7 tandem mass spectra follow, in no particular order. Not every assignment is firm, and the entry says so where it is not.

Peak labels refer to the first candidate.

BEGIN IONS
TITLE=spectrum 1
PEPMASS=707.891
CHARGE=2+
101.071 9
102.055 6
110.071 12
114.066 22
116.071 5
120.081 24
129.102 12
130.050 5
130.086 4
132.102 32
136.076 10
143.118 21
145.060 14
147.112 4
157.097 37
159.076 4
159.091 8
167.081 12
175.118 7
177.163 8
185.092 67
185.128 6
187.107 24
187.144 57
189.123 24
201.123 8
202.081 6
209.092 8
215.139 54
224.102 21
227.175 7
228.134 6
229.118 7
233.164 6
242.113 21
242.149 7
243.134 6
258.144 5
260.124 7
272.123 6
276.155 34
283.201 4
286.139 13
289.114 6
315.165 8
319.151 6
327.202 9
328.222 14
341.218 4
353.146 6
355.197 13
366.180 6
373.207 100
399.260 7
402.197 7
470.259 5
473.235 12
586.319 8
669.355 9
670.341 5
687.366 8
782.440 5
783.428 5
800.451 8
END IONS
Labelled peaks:
y1+ 132.102
y2+ 189.123
y3+ 276.155
y4+ 373.207
b2+ 215.139
b3+ 328.222
b4+ 399.260
b7+ 687.366
b8+ 800.451
y3-H2O+ 258.144
y4-H2O+ 355.197
b7-H2O+ 669.355
b7-NH3+ 670.341
b8-H2O+ 782.440
b8-NH3+ 783.428
a2+ 187.144
internal SG 145.060
internal PS-CO 157.097
internal AS 159.076
internal PS-H2O 167.081
internal PS 185.092
internal IA 185.128
internal SN 202.081
internal PSG-H2O 224.102
internal LI 227.175
internal NL 228.134
internal PSG 242.113
internal LE 243.134
internal SSN 289.114
internal SNL 315.165
internal NLL 341.218
internal SSNL 402.197
internal NLLE 470.259
imm(E) 102.055
Potential peptides:
#1 TLIASSNLLEPSGI (0.99)
Bonds covered: 9 of 13 | Measured neutral mass: 1413.767 Da | Termini: one end was not made by the enzyme

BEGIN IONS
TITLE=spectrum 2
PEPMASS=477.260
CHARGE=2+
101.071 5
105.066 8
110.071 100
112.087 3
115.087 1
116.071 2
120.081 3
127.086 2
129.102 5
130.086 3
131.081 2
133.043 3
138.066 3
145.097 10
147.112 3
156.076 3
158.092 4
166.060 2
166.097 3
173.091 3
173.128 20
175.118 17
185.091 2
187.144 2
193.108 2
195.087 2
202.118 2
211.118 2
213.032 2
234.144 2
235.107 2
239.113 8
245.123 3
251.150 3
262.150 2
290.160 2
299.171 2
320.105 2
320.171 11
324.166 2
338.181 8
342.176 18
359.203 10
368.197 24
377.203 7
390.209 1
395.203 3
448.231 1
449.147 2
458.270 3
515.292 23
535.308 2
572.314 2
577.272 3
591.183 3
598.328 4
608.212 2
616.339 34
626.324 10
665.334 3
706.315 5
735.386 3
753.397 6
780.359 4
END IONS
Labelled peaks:
y1+ 175.118
y2+ 262.150
y3+ 359.203
y4+ 458.270
y5+ 515.292
y6+ 616.339
y7+ 753.397
y7++ 377.203
b3+ 338.181
b8++ 390.209
y1-NH3+ 158.092
y2-NH3+ 245.123
y3-NH3+ 342.176
y6-H2O+ 598.328
y7-H2O+ 735.386
y7-H2O++ 368.197
b3-H2O+ 320.171
a2+ 173.128
internal PS 185.091
internal HT-CO 211.118
internal HT 239.113
internal LH 251.150
internal HTGV 395.203
imm(H) 110.071
imm(R-NH3) 112.087
Potential peptides:
#1 SLHTGVPSR (0.99)
Bonds covered: 7 of 8 | Measured neutral mass: 952.505 Da | Termini: one end was not made by the enzyme

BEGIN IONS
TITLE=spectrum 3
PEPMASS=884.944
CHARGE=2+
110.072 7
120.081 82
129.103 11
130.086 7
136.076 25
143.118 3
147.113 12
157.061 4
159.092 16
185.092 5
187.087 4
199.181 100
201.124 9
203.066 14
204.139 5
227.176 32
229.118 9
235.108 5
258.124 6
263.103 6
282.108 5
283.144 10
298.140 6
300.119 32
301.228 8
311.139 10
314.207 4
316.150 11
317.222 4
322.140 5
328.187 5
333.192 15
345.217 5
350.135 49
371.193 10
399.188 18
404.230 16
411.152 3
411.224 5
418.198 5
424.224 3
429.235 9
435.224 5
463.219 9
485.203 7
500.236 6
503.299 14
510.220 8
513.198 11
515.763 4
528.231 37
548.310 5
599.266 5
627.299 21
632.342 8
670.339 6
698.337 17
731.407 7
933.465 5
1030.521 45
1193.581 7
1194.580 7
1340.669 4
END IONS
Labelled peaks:
y1+ 147.113
y2+ 333.192
y3+ 404.230
y4+ 503.299
y5+ 632.342
y6+ 731.407
y8+ 933.465
y9+ 1030.521
y9++ 515.763
y10+ 1193.581
b2+ 227.176
b3+ 314.207
b4+ 429.235
y1-H2O+ 129.103
y1-NH3+ 130.086
b4-H2O+ 411.224
a2+ 199.181
internal PS 185.092
internal IS 201.124
internal SD 203.066
internal VE 229.118
internal DF-CO 235.108
internal AW 258.124
internal DF 263.103
internal PSD-H2O 282.108
internal FY-CO 283.144
internal ISD-H2O 298.140
internal PSD 300.119
internal FY 311.139
internal ISD 316.150
internal VEV 328.187
internal SDF 350.135
internal PSDV 399.188
internal ISDF 463.219
internal SDFY 513.198
internal PSDVE 528.231
internal PSDVEV 627.299
imm(F) 120.081
imm(Y) 136.076
imm(W) 159.092
y10+ iso1 1194.580
Potential peptides:
#1 LISDFYPSDVEVAWK (0.99)
Bonds covered: 12 of 14 | Measured neutral mass: 1767.873 Da | Termini: one end was not made by the enzyme

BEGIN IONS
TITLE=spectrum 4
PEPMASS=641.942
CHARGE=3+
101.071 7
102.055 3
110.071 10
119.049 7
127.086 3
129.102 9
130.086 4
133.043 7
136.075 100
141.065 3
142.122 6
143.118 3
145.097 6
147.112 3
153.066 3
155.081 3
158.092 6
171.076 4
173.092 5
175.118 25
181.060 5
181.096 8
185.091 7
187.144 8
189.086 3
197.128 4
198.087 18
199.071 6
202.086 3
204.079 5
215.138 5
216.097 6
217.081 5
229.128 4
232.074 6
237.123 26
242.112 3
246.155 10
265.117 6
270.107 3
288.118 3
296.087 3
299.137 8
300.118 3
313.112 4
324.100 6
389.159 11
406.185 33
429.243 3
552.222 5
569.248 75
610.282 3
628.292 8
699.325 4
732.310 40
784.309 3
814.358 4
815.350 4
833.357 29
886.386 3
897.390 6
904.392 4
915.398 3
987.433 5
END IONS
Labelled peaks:
y1+ 175.118
y2+ 246.155
y3+ 406.185
y4+ 569.248
y5+ 732.310
y6+ 833.357
y7+ 904.392
y1-NH3+ 158.092
y2-NH3+ 229.128
y3-NH3+ 389.159
y4-NH3+ 552.222
y6-H2O+ 815.350
y7-H2O+ 886.386
y8-H2O+ 987.433
internal TA-CO 145.097
internal TA-H2O 155.081
internal TA 173.092
internal DT-CO 189.086
internal DT-H2O 199.071
internal C[+57.0215]A-CO 204.079
internal DT 217.081
internal C[+57.0215]A 232.074
internal TY-CO 237.123
internal TY 265.117
internal DTA-H2O 270.107
internal DTA 288.118
internal YC[+57.0215] 324.100
imm(Q) 101.071
imm(E) 102.055
imm(C(cam)) 133.043
imm(Y) 136.075
Potential peptides:
#1 MNSLQTEDTATYYC[+57.0215]AR (0.90)
Bonds covered: 7 of 15 | Measured neutral mass: 1922.804 Da

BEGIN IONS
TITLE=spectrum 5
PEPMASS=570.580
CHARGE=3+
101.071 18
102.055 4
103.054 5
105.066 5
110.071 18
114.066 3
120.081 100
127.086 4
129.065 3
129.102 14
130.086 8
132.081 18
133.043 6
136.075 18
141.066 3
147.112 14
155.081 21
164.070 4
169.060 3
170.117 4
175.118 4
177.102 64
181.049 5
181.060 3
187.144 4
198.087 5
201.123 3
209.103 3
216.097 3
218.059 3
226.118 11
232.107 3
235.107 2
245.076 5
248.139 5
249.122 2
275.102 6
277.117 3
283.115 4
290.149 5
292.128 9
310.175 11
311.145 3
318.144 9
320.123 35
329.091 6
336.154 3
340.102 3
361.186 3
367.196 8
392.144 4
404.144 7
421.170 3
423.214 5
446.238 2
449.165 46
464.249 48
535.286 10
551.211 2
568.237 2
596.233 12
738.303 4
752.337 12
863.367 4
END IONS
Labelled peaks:
y1+ 147.112
y2+ 310.175
y3+ 367.196
y4+ 464.249
y5+ 535.286
y7+ 752.337
b2+ 320.123
b3+ 449.165
b4+ 596.233
y1-H2O+ 129.102
y1-NH3+ 130.086
y4-H2O+ 446.238
y8-NH3+ 863.367
a1+ 177.102
a2+ 292.128
a3+ 421.170
a4+ 568.237
internal PG-CO 127.086
internal PG 155.081
internal SQ-H2O 198.087
internal SQ 216.097
internal GC[+57.0215] 218.059
internal APG 226.118
internal FS 235.107
internal DE 245.076
internal EF-CO 249.122
internal EF 277.117
internal PGY 318.144
internal DEF 392.144
imm(Q) 101.071
imm(E) 102.055
imm(F) 120.081
imm(C(cam)) 133.043
imm(Y) 136.075
Potential peptides:
#1 [+57.0215]-FDEFFSQGC[+57.0215]APGYK (0.75)
#2 something else (0.25)
Measured neutral mass: 1708.718 Da

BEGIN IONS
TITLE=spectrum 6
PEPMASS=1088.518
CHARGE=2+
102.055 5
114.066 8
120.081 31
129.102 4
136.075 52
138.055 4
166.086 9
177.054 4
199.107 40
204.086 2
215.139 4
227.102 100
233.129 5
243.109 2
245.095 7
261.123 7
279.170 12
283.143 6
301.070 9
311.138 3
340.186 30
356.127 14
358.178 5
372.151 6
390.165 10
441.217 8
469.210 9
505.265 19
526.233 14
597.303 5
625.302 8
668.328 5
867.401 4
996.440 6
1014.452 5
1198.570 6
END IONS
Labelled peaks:
y1+ 166.086
y2+ 279.170
y4+ 505.265
y5+ 668.328
b2+ 227.102
b9+ 1014.452
b11+ 1198.570
b3-H2O+ 356.127
b4-H2O+ 469.210
b5-H2O+ 526.233
b6-H2O+ 625.302
b8-H2O+ 867.401
b9-H2O+ 996.440
a1+ 102.055
a2+ 199.107
internal YP-CO 233.129
internal NQ 243.109
internal PM[+15.9949] 245.095
internal YP 261.123
internal YF-CO 283.143
internal YF 311.138
internal PEL 340.186
internal PM[+15.9949]I 358.178
internal NQE 372.151
internal YPE 390.165
imm(F) 120.081
imm(Y) 136.075
Potential peptides:
#1 EPM[+15.9949]IGVNQELAYFYPELF (0.90)
Bonds covered: 7 of 17 | Measured neutral mass: 2175.021 Da | Termini: one end was not made by the enzyme

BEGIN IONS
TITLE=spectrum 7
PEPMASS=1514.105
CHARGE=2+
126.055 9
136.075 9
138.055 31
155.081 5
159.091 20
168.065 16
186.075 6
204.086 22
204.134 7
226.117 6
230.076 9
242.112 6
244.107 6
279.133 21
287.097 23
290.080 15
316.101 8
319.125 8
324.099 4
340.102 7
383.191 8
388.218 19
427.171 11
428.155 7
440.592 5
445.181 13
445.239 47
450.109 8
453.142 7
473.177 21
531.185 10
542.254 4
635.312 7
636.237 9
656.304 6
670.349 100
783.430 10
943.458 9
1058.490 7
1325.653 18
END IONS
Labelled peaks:
y2+ 204.134
y4+ 388.218
y5+ 445.239
y7+ 670.349
y8+ 783.430
y9+ 943.458
y10+ 1058.490
y13+ 1325.653
b2+ 230.076
b3+ 287.097
b4+ 473.177
b5+ 636.237
a4+ 445.181
internal PG 155.081
internal PQ 226.117
internal SPG 242.112
internal GW 244.107
internal C[+57.0215]E 290.080
internal YC[+57.0215] 324.099
internal PGLD 383.191
internal C[+57.0215]EC[+57.0215] 450.109
internal YC[+57.0215]E 453.142
internal PGSC[+57.0215]E 531.185
internal PGLDC[+57.0215]L 656.304
imm(Y) 136.075
imm(W) 159.091
Potential peptides:
#1 [+57.0215]-GDGWYC[+57.0215]EC[+57.0215]SPGSC[+57.0215]EPGLDC[+57.0215]LPQGPSGK (0.40)
#2 something else (0.60)
Measured neutral mass: 3026.195 Da

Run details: Origin (species): Rattus norvegicus. Digest: trypsin.